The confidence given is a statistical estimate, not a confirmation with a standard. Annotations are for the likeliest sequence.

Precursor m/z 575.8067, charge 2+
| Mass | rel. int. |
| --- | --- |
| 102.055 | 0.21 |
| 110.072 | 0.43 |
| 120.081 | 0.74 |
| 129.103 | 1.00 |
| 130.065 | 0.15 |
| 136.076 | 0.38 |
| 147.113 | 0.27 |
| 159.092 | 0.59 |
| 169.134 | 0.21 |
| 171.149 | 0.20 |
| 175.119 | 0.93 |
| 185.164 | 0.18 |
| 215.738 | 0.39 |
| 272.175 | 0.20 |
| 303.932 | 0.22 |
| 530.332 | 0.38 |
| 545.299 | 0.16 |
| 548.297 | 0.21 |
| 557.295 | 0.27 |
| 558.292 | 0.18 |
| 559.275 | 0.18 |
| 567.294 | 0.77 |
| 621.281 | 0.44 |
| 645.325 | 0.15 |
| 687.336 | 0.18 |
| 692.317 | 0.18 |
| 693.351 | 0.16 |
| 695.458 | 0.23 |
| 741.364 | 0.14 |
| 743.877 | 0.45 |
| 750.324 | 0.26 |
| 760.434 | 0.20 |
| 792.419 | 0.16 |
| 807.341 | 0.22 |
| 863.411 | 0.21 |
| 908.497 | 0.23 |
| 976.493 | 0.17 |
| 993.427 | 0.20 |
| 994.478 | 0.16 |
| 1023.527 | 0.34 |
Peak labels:
- 175.119: y1
- 530.332: y4
- 792.419: y6
- 621.281: b5
- 750.324: b6
- 863.411: b7
- 976.493: b8
- 567.294: precursor-NH3++
- 102.055: imm(E)
- 120.081: imm(F)
Suggested sequence: RAMFDEILR
How sure: secure, 99%
Other candidates: none close
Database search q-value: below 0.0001; Measured neutral mass: 1149.599 Da; Order not fixed by the main ion series: R1-M3, F4-D5

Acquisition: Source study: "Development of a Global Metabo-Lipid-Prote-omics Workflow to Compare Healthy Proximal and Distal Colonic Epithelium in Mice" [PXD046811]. Species sampled: Mus musculus. Recorded for this sample: genotype: wild type; health: healthy. Digested with trypsin. Mass spectrometer Q Exactive HF-X, fragmentation HCD.